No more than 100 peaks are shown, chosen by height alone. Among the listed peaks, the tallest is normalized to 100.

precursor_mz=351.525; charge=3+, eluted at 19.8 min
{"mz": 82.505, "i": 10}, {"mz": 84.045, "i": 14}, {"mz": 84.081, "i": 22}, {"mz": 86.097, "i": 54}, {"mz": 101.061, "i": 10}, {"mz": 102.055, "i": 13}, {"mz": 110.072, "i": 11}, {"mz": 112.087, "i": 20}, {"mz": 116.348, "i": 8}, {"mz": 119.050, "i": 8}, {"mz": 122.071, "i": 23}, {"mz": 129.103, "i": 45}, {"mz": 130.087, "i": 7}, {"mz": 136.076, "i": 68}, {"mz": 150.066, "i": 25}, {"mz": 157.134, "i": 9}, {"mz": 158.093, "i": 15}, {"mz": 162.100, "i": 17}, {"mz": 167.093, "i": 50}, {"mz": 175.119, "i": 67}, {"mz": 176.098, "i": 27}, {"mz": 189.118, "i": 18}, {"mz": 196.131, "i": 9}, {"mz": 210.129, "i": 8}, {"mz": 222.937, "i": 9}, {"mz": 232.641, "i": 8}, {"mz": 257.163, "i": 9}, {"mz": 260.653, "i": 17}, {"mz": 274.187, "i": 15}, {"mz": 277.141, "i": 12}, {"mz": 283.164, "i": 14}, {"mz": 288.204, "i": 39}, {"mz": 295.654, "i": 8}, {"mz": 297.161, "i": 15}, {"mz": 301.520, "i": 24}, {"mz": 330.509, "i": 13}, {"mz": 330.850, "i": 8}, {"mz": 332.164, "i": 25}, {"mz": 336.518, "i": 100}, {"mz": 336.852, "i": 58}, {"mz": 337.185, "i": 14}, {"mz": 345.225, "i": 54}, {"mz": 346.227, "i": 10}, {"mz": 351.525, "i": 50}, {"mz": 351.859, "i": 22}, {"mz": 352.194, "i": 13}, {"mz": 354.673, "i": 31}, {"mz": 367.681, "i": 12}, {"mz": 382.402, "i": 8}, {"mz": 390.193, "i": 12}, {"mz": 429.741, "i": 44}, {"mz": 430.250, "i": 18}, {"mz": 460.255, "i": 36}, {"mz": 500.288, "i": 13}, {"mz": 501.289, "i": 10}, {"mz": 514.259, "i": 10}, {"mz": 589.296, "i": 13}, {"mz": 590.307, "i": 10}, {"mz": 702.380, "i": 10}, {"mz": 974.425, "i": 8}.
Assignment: [Carbamidomethyl]-HRIEDAVR (confidence 85%); alternatively H[Carbamidomethyl]RIEDAVR (confidence 5%)
These differ only in where the modification sits.
Chemical formula: C43H73N17O14
Calculated mass: 1051.5523 Da
Intensity explained: 47%
Backbone bonds with an ion: 7 of 7
Protein: Chaperonin GroEL (groL, A0ABY6I7C9)
Location: 392-399
Species: Streptomyces peucetius
Order not fixed by the main ion series: none
Assignments for the leading candidate: 84.05 -> immonium E-H2O, 86.10 -> immonium L/I, 102.06 -> immonium E, 110.07 -> immonium H, 112.09 -> immonium R-NH3, 158.09 -> y1-NH3, 167.09 -> a1, 175.12 -> y1, 176.10 -> b2++, 232.64 -> b3++, 257.16 -> y2-NH3, 274.19 -> y2, 297.16 -> b4++, 345.23 -> y3, 346.23 -> y3 13C, 351.53 -> precursor+++, 351.86 -> precursor+++ 13C, 352.19 -> precursor+++ 13C2, 354.67 -> b5++, 390.19 -> b6++, 429.74 -> y7++, 460.26 -> y4, 514.26 -> internal RIED, 589.30 -> y5, 702.38 -> y6

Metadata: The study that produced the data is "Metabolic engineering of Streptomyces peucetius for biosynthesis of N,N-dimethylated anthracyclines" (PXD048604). Organism(s): Streptomyces peucetius subsp. caesius. enzyme=trypsin. The measurements used Q Exactive HF as the mass spectrometer and HCD for fragmentation.